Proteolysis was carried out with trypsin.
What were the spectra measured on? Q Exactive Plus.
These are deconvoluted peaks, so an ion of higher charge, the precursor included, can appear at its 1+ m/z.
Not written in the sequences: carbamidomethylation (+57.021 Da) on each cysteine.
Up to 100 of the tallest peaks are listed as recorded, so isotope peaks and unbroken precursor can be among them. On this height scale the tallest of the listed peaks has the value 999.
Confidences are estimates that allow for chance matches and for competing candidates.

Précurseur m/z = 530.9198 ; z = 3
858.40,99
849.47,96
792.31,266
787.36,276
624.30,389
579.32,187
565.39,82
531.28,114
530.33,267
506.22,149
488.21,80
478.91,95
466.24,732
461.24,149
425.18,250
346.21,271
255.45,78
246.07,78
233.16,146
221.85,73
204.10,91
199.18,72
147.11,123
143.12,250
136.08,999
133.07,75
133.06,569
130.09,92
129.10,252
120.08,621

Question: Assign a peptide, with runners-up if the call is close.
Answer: QTEFLNAYYDAQK
Probability correct: 99%

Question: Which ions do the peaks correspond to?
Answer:
| m/z | ion |
|---|---|
| 136.08 | Y immonium |
| 120.08 | F immonium |
| 624.30 | y5 |
| 787.36 | y6 |
| 346.21 | y3 |
| 129.10 | y1-H2O |
| 461.24 | y4 |
| 147.11 | y1 |
| 858.40 | y7 |
| 130.09 | y1-NH3 |
| 488.21 | b4-H2O |

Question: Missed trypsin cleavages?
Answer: No site was missed.